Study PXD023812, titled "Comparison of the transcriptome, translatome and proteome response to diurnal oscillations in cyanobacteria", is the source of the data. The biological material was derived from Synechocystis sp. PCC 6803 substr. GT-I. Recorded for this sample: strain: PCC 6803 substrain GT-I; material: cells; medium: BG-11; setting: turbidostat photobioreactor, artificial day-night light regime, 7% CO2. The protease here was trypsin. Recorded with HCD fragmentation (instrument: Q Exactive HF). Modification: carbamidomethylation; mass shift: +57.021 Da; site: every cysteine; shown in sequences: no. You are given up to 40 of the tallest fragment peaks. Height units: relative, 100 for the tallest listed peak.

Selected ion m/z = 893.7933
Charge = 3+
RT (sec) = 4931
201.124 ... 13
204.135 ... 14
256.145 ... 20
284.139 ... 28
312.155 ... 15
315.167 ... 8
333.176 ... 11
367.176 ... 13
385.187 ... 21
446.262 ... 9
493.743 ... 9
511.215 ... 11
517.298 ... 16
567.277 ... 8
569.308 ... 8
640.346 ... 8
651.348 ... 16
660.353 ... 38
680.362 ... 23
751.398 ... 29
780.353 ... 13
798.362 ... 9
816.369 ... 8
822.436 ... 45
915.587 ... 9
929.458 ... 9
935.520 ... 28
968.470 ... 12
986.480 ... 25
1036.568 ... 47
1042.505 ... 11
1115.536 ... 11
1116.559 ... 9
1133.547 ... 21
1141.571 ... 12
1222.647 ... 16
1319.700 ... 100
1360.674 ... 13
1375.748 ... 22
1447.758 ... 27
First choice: EVGN[Deamidated]QSTVLGFVGAPWTLAAYAIEGK - moderate; EVGNQ[Deamidated]STVLGFVGAPWTLAAYAIEGK - very weak
From protein: Uroporphyrinogen decarboxylase (hemE, P54224)
Precursor neutral mass: 2678.358 Da
Peak annotations (top candidate): {"a2": 201.124, "y2": 204.135, "int. PW-28": 256.145, "int. PW": 284.139, "y3-18": 315.167, "y3": 333.176, "int. PWT-18": 367.176, "int. PWT": 385.187, "y4": 446.262, "b5-18": 511.215, "y5": 517.298, "int. PWTLA": 569.308, "int. PWTLAA": 640.346, "y12-18^2+": 651.348, "y12^2+": 660.353, "y6": 680.362, "y7": 751.398, "b8-18": 798.362, "b8": 816.369, "y8": 822.436, "b9": 929.458, "y9": 935.520, "b10-18": 968.470, "b10": 986.480, "y10": 1036.568, "b11-18": 1115.536, "b11": 1133.547, "y11": 1222.647, "y12": 1319.700, "b14": 1360.674, "y14": 1447.758}